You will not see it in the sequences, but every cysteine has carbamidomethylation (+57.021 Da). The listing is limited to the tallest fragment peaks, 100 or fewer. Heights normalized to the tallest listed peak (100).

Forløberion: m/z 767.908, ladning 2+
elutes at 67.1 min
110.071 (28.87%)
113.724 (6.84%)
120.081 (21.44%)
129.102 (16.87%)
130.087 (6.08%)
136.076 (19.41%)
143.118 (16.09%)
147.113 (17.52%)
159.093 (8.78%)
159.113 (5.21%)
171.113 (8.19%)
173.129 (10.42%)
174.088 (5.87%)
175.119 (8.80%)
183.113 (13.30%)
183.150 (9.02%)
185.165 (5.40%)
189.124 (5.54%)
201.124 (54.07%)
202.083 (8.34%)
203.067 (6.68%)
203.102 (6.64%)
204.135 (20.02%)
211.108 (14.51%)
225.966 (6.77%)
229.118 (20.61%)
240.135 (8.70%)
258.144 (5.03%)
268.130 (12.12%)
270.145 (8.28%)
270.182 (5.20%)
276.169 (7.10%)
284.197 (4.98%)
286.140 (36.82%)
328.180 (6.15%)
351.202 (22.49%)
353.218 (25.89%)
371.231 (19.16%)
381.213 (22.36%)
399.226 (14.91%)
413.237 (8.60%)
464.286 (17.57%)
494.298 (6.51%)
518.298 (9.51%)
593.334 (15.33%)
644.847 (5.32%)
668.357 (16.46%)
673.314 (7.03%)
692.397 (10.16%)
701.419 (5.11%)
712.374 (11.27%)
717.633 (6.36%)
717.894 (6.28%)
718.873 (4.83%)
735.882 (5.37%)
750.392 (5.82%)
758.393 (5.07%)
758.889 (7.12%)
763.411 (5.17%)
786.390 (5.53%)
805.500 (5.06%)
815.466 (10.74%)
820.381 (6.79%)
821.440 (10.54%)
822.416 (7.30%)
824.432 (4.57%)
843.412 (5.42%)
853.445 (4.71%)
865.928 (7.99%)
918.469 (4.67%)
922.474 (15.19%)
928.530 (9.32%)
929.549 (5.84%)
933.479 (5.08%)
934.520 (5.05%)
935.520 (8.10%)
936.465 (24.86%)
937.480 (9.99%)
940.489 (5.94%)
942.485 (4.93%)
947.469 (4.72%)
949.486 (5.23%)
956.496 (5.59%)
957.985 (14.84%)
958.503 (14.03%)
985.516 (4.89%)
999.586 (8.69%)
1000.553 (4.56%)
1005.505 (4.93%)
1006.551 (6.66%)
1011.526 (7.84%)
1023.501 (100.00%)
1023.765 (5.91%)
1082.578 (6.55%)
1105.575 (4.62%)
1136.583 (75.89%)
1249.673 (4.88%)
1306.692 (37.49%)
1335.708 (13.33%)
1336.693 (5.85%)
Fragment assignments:
  1023.501 y9
  1136.583 y10
  201.124 a2
  1306.692 y12
  286.140 b3
  936.465 y8
  351.202 y3
  381.213 b4-18
  120.081 imm(F)
  229.118 b2
  204.135 y2
  371.231 a4
  464.286 y4
  147.113 y1
  129.102 y1-18
  143.118 internal-GL-28
  593.334 y5
  399.226 b4
  211.108 b2-18
  268.130 b3-18
  821.440 y7
  692.397 y6
  171.113 internal-GL
  203.067 internal-SD
  494.298 b5-18
  130.087 y1-17
  843.412 b8
  644.847 y12-18^2+
  270.182 internal-VGL
  258.144 a3
  284.197 internal-GLL
  942.485 b9
  1249.673 y11
Possible sequences:
1) EVGLLSDEVELFGK [99%]
PTMs: none | Formula: C69H111N15O24 | Theoretical neutral mass: 1533.7926 Da | Explained intensity: 55% | Backbone bonds with an ion: 12 of 13

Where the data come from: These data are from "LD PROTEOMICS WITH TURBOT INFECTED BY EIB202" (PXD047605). Sample organism: Scophthalmus maximus. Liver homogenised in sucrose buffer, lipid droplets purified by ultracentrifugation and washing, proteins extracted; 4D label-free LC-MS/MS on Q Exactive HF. Recorded for this sample: material: liver lipid droplets; time: 48 hours post-injection; treatment: PBS injection (control). Digest: trypsin. Instrument: Q Exactive HF (fragmentation by HCD).